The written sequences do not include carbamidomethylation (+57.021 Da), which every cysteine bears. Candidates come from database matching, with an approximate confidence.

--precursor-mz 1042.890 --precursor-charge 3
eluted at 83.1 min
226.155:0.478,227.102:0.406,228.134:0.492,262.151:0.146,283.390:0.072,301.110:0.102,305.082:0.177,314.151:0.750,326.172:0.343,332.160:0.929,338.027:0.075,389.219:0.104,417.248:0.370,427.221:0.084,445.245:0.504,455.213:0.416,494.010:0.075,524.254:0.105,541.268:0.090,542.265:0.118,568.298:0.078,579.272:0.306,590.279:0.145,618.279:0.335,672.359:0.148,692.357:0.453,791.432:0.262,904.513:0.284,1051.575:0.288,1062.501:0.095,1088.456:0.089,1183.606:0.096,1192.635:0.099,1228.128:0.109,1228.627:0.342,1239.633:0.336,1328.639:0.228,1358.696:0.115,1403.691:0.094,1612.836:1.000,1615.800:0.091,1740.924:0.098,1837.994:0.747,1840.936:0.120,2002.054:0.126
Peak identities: y2 +SR (262.151) | y5 +TSE (579.272) | y6 +I (692.357) | y7 +V (791.432) | y8 +L (904.513) | y9 +F (1051.575) | y11 +GM (1239.633) | y14 +PLY (1612.836) | y15 +K (1740.924) | y16 +P (1837.994) | y21^2+ (1228.128) | b2 +LN (228.134) | b5-NH3 (542.265) | internal-PK (226.155) | internal-PE (227.102) | internal-PSF-H2O (314.151) | internal-PEV (326.172) | internal-PSF (332.160) | internal-YPK (389.219) | internal-PSFL (445.245) | internal-PEVE (455.213) | internal-PEVEY (618.279)
Candidates, best first:
* LNPSFLPEVEYPKPLYGMFLVITSESR	good
Modified residues: none
Elemental formula: C147H224N32O41S
Calculated monoisotopic mass: 3125.6147 Da
Share of listed intensity explained: 75%
Protein: NAD-specific glutamate dehydrogenase (SMACR_01896, A0A8S8ZTD9)
Taxon: Sordaria macrospora
Neutral mass: 3125.648 Da

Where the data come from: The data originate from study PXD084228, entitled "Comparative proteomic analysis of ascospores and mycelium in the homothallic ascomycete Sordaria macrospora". The sample derives from Sordaria macrospora. The digesting enzyme was trypsin. Measured on Q Exactive HF (HCD).